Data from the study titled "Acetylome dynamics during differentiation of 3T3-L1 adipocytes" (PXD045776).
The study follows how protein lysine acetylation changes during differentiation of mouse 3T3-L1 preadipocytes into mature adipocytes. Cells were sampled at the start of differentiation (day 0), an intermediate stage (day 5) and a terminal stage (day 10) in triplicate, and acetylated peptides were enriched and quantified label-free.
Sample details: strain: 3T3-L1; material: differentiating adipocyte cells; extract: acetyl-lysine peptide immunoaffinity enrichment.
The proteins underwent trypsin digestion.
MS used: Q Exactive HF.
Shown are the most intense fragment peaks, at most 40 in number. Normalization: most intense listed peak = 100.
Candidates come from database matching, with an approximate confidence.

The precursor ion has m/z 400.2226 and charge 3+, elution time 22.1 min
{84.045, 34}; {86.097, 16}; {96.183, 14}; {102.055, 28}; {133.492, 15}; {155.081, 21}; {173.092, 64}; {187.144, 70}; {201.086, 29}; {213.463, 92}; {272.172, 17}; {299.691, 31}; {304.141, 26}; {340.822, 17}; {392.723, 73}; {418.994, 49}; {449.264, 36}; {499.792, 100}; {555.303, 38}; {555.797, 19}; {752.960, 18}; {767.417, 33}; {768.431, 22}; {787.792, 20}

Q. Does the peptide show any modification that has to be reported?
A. Yes. Modification entry: acetylation on K7.

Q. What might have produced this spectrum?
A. AETIGEK(ac)RPR
Probability: 0.99

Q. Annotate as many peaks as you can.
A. Imm-E-H2O 84.045; Imm-L/I 86.097; Imm-E 102.055; a2 173.092; b2 201.086; y2 272.172; y4++ 299.691; y6++ 392.723; y7++ 449.264; y8++ 499.792; y9-H2O++ 555.303; y9-NH3++ 555.797; y6-NH3 767.417

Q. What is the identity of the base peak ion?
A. m/z 499.792 is y8++: the last 8 residues (TIGEKRPR), charge 2+.

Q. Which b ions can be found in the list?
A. b2.